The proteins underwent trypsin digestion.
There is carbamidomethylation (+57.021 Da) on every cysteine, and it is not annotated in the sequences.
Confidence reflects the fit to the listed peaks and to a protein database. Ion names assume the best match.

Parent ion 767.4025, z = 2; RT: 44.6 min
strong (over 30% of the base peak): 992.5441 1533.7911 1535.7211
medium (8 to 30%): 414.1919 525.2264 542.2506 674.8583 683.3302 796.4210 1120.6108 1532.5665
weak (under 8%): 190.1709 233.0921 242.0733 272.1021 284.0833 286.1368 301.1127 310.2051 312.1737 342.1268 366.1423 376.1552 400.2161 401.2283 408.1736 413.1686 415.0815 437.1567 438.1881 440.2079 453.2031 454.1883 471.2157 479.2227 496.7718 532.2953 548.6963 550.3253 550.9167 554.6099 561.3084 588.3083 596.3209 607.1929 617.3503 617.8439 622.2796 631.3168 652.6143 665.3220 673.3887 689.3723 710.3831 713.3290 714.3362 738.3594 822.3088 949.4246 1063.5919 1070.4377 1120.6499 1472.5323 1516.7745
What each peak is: 284.0833 -> b3-NH3, 286.1368 -> int(DLG), 301.1127 -> b3, 312.1737 -> y2, 414.1919 -> b4, 453.2031 -> b5-H2O, 454.1883 -> b5-NH3, 471.2157 -> b5, 496.7718 -> y8^2, 525.2264 -> b6-NH3, 532.2953 -> y9^2, 542.2506 -> b6, 617.3503 -> y11^2, 622.2796 -> b7-NH3, 665.3220 -> y5-H2O, 674.8583 -> y12^2, 683.3302 -> y5, 710.3831 -> y13^2, 738.3594 -> b8, 796.4210 -> y6, 992.5441 -> y8, 1063.5919 -> y9, 1120.6108 -> y10, 1533.7911 -> precursor
Proposed sequence: NADLGAPVIEELHR (prob. 99%)
Mods: none; Precursor error: -2.8 ppm; Intensity explained: 66%; Bond coverage: 9 of 13; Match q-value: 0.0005; Neutral mass: 1532.790 Da; Specificity: one end was not made by the enzyme